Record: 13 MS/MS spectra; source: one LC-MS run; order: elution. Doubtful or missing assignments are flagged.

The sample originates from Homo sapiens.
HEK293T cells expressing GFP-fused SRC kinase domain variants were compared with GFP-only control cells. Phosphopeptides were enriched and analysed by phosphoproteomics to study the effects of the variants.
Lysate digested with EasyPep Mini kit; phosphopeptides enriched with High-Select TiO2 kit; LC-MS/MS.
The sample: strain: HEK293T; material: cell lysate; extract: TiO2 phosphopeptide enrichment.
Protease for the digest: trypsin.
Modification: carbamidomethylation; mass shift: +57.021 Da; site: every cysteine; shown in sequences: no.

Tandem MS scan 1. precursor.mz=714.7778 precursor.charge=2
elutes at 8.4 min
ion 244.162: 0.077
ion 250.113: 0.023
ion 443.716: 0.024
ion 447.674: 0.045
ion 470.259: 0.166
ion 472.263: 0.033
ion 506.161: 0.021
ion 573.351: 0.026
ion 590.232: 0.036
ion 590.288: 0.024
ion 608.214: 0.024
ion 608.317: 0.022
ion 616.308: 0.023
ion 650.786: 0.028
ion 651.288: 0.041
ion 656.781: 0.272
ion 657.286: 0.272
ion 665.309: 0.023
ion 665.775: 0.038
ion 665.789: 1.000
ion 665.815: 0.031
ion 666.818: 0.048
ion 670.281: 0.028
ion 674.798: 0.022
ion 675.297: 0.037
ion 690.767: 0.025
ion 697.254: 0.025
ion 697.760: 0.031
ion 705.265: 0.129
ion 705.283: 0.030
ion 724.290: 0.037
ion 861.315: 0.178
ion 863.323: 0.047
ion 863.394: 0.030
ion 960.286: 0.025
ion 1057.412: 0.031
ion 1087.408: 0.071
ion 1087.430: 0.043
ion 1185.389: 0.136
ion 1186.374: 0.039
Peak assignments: 244.162 = y2, 470.259 = y4, 590.232 = b5, 608.214 = y10^2+, 665.789 = precursor-H3PO4^2+, 705.265 = b6, 724.290 = y6, 861.315 = b8-H3PO4, 1087.408 = b10-H3PO4, 1185.389 = b10
Assignment: GRSECDSS[+79.9663]PEPK, 75% / GRSECDS[+79.9663]SPEPK, 15%
Positional isomers that this scan does not fully resolve.
Protein: Serine/arginine repetitive matrix protein 2 (SRRM2, Q9UQ35)

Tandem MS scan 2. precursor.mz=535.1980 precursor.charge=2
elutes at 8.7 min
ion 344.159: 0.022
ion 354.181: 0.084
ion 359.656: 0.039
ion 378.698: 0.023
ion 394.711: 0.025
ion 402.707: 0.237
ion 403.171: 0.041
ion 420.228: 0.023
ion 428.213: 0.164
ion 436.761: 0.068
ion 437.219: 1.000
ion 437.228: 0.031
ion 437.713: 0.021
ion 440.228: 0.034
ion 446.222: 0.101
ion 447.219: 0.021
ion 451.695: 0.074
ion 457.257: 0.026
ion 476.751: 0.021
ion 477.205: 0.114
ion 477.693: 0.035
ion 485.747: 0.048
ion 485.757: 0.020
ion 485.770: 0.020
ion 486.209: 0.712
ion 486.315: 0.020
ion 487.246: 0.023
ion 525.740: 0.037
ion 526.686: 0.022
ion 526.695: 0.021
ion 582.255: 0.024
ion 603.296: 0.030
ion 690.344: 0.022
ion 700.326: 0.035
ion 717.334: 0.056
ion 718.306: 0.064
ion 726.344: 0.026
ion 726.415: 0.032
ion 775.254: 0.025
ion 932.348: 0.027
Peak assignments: 354.181 = y6-H3PO4^2+, 359.656 = y5^2+, 402.707 = y7-H3PO4^2+, 403.171 = y6^2+, 451.695 = y7^2+, 457.257 = y4-H3PO4, 486.209 = precursor-H3PO4^2+, 526.686 = precursor-NH3^2+, 718.306 = y5
Assignment: S[+79.9663]PSYGRS[+79.9663]R, 95%
Chemical formula: C37H62N14O19P2 | Calculated mass: 1068.3791 Da | Protein: Serine/arginine-rich splicing factor 1 (SRSF1, Q07955) | Residues whose order the peaks leave open: Y4-R8

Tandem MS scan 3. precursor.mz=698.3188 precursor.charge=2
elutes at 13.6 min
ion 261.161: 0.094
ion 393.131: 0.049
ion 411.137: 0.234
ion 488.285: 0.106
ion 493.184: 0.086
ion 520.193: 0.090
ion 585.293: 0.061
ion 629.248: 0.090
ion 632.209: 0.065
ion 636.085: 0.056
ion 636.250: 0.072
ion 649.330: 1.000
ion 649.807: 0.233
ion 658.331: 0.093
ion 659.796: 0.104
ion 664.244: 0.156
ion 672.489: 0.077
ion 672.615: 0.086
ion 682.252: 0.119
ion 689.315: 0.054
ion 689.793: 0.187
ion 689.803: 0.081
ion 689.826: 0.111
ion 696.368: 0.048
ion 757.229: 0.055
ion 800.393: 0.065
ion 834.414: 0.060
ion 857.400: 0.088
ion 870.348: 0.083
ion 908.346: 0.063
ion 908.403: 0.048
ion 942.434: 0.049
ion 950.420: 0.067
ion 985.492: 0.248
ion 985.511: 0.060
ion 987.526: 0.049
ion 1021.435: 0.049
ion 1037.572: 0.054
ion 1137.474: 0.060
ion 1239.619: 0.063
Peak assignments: 393.131 = b3-H2O, 411.137 = b3, 488.285 = y4, 649.330 = precursor-H3PO4^2+, 664.244 = b6-H2O, 682.252 = b6, 689.315 = precursor-H2O^2+, 689.803 = precursor-NH3^2+, 696.368 = y6-H2O, 908.346 = b8, 985.492 = y9, 1021.435 = b9
Assignment: SRS[+79.9663]PSSPELNNK, 80% / S[+79.9663]RSPSSPELNNK, 10%
Positional isomers that this scan does not fully resolve.
Protein: Serine/arginine repetitive matrix protein 2 (SRRM2, Q9UQ35)

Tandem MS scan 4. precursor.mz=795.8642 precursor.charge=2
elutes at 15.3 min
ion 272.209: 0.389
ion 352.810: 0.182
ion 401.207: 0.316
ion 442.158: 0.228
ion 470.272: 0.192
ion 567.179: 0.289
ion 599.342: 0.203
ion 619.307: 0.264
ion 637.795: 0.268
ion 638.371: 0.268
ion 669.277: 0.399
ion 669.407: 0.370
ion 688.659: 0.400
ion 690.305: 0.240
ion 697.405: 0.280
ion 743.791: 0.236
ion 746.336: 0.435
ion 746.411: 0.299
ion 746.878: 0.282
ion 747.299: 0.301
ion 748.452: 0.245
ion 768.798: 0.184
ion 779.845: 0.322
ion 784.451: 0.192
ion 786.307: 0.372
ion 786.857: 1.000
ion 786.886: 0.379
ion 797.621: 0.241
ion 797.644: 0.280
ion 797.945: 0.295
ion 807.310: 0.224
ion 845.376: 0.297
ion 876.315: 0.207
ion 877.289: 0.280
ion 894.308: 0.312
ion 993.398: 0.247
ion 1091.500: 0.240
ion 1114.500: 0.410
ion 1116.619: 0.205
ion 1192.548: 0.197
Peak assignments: 470.272 = b4, 669.407 = a6, 697.405 = b6, 746.878 = precursor-H3PO4^2+, 784.451 = b7, 786.857 = precursor-H2O^2+, 807.310 = y6, 876.315 = y7-H2O, 877.289 = y7-NH3, 993.398 = y8, 1114.500 = b9
Assignment: RLAEQVSSY[+79.9663]NESK, 65% / RLAEQVS[+79.9663]SYNESK, 15% / RLAEQVSS[+79.9663]YNESK, 5%
Positional isomers that this scan does not fully resolve.
Protein: GPALPP motifs-containing protein 1 (GPALPP1, Q8IXQ4)

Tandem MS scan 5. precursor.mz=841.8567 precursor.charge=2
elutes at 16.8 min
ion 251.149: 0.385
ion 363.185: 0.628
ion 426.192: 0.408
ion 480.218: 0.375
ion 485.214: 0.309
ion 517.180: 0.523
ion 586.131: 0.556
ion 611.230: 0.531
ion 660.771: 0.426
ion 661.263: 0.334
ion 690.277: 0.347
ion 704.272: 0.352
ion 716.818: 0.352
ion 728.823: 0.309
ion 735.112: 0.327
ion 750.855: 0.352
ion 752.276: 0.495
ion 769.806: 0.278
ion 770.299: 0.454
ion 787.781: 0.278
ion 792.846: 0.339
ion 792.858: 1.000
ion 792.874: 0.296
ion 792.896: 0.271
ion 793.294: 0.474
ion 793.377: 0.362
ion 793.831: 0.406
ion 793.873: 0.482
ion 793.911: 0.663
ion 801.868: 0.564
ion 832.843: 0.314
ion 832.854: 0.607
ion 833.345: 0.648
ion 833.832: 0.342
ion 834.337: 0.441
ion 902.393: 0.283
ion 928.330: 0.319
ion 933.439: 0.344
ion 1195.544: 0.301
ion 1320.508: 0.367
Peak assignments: 251.149 = b2, 363.185 = y3, 480.218 = b4, 586.131 = int. VY[+79.9663]Y[+79.9663], 611.230 = b8^2+, 704.272 = b10^2+, 792.858 = precursor-H3PO4^2+, 832.843 = precursor-H2O^2+, 833.345 = precursor-NH3^2+, 1320.508 = b9
Assignment: LHNDRVY[+79.9663]Y[+79.9663]VSEK, 90%
Chemical formula: C68H105N19O27P2 | Calculated mass: 1681.6903 Da | Protein: 60S ribosome subunit biogenesis protein NIP7 homolog (NIP7, Q9Y221) | Residues whose order the peaks leave open: L1-H2, N3-D4, R5-Y8, E11-K12

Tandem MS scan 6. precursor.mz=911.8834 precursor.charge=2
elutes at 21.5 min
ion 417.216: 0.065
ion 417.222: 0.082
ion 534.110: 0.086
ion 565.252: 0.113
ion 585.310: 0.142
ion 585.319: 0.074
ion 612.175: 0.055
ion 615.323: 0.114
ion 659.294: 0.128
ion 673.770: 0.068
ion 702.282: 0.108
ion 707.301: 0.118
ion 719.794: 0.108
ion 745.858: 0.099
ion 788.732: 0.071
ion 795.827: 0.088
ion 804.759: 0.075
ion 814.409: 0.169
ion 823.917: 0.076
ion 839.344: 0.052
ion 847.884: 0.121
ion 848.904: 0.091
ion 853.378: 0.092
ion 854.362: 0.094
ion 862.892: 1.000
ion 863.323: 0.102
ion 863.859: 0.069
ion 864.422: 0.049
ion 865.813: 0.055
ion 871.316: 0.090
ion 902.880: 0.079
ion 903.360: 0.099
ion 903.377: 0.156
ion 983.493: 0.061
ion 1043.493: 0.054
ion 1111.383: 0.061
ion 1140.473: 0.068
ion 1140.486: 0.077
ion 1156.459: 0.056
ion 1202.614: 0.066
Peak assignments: 417.222 = y3, 585.310 = y5, 673.770 = y11^2+, 839.344 = y7, 862.892 = precursor-H3PO4^2+, 902.880 = precursor-H2O^2+, 903.360 = precursor-NH3^2+, 903.377 = precursor-H2O^2+ isotope, 1140.473 = b10-H3PO4
Assignment: FLESPSRS[+79.9663]SS[+79.9663]PANQR, 25% / FLESPS[+79.9663]RSSS[+79.9663]PANQR, 25% / FLES[+79.9663]PSRSSS[+79.9663]PANQR, 15% / FLESPSRSS[+79.9663]S[+79.9663]PANQR, 10% / another sequence or form, 25%
Positional isomers that this scan does not fully resolve.

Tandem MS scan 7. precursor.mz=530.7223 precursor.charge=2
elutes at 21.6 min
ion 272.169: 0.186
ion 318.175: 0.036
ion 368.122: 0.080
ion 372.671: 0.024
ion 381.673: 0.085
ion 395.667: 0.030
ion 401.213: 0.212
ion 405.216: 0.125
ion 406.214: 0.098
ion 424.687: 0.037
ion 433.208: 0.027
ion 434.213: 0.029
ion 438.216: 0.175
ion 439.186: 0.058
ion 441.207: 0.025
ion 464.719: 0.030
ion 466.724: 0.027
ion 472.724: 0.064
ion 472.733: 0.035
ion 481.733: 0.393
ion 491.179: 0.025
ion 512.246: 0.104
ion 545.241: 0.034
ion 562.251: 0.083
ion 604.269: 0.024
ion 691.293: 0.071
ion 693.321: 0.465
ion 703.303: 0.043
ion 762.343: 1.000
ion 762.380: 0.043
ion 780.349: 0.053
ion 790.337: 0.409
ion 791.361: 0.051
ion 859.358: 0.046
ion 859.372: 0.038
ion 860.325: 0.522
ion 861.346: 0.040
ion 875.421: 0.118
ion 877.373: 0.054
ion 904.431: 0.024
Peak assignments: 272.169 = y2, 368.122 = b3, 381.673 = y6-H3PO4^2+, 401.213 = y3, 433.208 = b4-H3PO4, 438.216 = y7-H3PO4^2+, 481.733 = precursor-H3PO4^2+, 512.246 = y4-H2O, 562.251 = b5-H3PO4, 691.293 = b6-H3PO4, 693.321 = y5, 762.343 = y6-H3PO4, 860.325 = y6, 875.421 = y7-H3PO4
Assignment: SLS[+79.9663]YEEPR, 99%
Chemical formula: C42H66N11O19P | Calculated mass: 1059.4274 Da | Protein: mRNA-decapping enzyme 1B (DCP1B, Q8IZD4) | Residues whose order the peaks leave open: S1-L2, Y4-E5, P7-R8

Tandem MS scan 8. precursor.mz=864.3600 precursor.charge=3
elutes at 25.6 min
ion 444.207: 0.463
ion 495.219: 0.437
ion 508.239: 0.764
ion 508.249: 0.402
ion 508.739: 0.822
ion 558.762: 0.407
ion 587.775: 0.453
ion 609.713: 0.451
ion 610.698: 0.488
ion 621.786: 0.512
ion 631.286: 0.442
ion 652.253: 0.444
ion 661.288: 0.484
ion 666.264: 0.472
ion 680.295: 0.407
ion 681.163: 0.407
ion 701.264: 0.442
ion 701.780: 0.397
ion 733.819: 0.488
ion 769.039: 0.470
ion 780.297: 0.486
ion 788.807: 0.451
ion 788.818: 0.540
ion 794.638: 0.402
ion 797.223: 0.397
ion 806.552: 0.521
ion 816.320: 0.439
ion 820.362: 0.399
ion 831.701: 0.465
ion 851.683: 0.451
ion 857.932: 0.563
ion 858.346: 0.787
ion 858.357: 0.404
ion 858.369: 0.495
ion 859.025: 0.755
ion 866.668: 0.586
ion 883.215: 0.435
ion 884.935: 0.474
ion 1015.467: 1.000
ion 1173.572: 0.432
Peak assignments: 508.239 = y9^2+, 508.739 = y9^2+ isotope, 558.762 = y10^2+, 609.713 = b10^2+, 621.786 = y12-H2O^2+, 701.264 = b12-NH3^2+, 780.297 = b14-NH3^2+, 788.807 = b14^2+, 831.701 = precursor-H3PO4^3+, 858.357 = precursor-H2O^3+, 1015.467 = y9
Assignment: SRSLS[+79.9663]NS[+79.9663]NPDISGTPTSPDDEVR, 10% / S[+79.9663]RSLSNS[+79.9663]NPDISGTPTSPDDEVR, 10% / SRS[+79.9663]LSNS[+79.9663]NPDISGTPTSPDDEVR, 10% / S[+79.9663]RSLS[+79.9663]NSNPDISGTPTSPDDEVR, 5% / another sequence or form, 65%
Positional isomers that this scan does not fully resolve.

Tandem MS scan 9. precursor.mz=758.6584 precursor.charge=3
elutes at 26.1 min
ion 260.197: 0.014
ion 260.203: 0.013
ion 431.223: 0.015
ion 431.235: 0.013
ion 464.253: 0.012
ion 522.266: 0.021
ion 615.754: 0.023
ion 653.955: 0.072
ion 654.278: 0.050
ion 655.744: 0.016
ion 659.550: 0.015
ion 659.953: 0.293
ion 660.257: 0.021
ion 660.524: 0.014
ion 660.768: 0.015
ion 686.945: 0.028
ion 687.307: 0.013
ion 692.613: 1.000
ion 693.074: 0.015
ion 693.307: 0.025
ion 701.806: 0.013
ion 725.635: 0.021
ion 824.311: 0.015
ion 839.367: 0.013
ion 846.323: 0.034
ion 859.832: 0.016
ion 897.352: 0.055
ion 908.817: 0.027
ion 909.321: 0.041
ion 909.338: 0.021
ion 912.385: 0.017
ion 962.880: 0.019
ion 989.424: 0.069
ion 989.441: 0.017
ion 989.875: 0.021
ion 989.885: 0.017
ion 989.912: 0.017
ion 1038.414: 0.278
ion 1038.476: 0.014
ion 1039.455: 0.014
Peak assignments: 260.197 = y2, 431.223 = y7^2+, 464.253 = b5-NH3, 615.754 = y10^2+, 660.257 = y17^3+, 692.613 = y18^3+, 725.635 = y19^3+, 897.352 = y15^2+, 912.385 = y16-H3PO4^2+, 989.424 = y18-H3PO4^2+, 989.885 = y17^2+, 1038.414 = y18^2+
Assignment: VVPGQFDDADS[+79.9663]SDSENRDLK, 45% / VVPGQFDDADSS[+79.9663]DSENRDLK, 35% / VVPGQFDDADSSDS[+79.9663]ENRDLK, 10%
Positional isomers that this scan does not fully resolve.
Protein: Serine/threonine-protein kinase RIO1 (RIOK1, Q9BRS2)

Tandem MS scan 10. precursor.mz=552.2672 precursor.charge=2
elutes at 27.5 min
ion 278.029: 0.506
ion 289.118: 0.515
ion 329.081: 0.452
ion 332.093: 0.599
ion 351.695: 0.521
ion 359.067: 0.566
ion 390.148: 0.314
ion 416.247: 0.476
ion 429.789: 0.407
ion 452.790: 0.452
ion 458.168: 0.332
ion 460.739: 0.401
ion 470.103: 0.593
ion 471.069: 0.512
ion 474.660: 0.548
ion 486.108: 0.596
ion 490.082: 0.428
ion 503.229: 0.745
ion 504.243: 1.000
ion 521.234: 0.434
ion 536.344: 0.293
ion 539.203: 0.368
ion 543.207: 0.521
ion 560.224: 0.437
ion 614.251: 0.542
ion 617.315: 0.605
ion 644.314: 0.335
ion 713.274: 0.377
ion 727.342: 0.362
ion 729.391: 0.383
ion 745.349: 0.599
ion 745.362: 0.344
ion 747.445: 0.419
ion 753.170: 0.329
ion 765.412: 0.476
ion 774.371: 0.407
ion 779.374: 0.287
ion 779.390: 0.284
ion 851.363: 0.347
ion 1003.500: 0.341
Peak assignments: 458.168 = b3, 729.391 = y7-H2O
Assignment: LY[+79.9663]TTMPVAK, 25% / LYT[+79.9663]TMPVAK, 20% / LYTT[+79.9663]MPVAK, 15% / another sequence or form, 40%
Positional isomers that this scan does not fully resolve.

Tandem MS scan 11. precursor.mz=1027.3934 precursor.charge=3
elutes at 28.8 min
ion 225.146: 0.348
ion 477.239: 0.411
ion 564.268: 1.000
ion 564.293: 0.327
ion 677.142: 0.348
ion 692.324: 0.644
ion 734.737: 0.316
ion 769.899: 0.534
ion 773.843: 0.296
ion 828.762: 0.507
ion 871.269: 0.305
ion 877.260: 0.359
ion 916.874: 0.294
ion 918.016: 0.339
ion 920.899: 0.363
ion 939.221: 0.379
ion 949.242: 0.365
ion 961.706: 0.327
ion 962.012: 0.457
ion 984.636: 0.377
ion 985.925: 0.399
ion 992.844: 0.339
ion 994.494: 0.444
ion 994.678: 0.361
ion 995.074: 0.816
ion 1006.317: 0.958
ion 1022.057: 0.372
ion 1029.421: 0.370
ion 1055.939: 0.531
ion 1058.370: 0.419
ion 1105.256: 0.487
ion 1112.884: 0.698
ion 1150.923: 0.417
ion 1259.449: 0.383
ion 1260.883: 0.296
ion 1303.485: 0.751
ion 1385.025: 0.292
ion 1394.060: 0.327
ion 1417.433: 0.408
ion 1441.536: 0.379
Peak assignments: 477.239 = b4, 564.268 = b5, 692.324 = b6, 992.844 = y17^2+, 1112.884 = y19-NH3^2+, 1441.536 = y24^2+
Assignment: VVDYSQFQESDDADEDY[+79.9663]GRDS[+79.9663]GPPTK, 20% / VVDYSQFQESDDADEDY[+79.9663]GRDSGPPT[+79.9663]K, 15% / VVDYSQFQESDDADEDYGRDS[+79.9663]GPPT[+79.9663]K, 5% / VVDYSQFQES[+79.9663]DDADEDY[+79.9663]GRDSGPPTK, 5% / another sequence or form, 55%
Positional isomers that this scan does not fully resolve.

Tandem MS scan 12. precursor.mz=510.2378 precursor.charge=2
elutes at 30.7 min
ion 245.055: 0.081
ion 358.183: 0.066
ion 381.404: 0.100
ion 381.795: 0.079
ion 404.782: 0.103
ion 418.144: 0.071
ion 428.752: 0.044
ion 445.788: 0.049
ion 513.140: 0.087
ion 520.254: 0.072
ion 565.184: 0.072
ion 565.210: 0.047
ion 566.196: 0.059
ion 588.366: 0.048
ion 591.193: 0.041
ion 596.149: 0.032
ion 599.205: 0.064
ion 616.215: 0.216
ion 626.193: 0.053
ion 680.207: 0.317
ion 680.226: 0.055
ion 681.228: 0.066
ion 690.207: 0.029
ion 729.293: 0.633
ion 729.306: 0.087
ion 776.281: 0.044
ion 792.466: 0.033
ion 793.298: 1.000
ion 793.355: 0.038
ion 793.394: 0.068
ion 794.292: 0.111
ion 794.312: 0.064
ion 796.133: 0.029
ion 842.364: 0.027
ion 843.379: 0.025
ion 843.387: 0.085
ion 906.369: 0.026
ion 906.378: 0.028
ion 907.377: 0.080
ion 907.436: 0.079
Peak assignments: 418.144 = y2, 565.184 = y3, 616.215 = y4-CH4SO, 680.207 = y4, 729.293 = y5-CH4SO, 776.281 = y5-NH3, 793.298 = y5, 906.378 = y6
Assignment: LLLDM[+15.9949]Y[+79.9663]R, 95% / IILDM[+15.9949]Y[+79.9663]R, 5%
These differ only by I and L, which have the same mass.
Chemical formula: C42H71N10O15PS | Calculated mass: 1018.4559 Da | Residues whose order the peaks leave open: Y6-R7

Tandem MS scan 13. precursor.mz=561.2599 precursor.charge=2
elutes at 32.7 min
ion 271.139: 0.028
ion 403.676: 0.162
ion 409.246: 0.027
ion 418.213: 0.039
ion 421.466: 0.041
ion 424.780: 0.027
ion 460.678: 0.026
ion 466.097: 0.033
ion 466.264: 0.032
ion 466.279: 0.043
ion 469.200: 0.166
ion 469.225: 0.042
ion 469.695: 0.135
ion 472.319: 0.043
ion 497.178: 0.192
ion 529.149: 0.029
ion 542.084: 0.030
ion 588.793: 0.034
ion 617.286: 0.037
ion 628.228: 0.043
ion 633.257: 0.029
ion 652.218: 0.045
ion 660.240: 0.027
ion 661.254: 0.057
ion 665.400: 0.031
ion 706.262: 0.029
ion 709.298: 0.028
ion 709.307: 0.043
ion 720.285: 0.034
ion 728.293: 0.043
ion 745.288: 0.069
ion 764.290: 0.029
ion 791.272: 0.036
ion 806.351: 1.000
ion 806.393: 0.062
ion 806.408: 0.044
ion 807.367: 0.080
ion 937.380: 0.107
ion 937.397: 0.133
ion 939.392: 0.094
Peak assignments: 403.676 = y6^2+, 409.246 = y3, 466.264 = y4, 469.200 = y7^2+, 497.178 = int. PY[+79.9663]GV, 660.240 = int. PY[+79.9663]GVY, 709.298 = y5, 806.351 = y6, 937.397 = y7
Assignment: AIMPY[+79.9663]GVYK, 98%
Chemical formula: C50H77N10O15PS | Calculated mass: 1120.5028 Da | Protein: Arginyl-tRNA--protein transferase 1 (ATE1, O95260) | Residues whose order the peaks leave open: A1-I2, V7-K9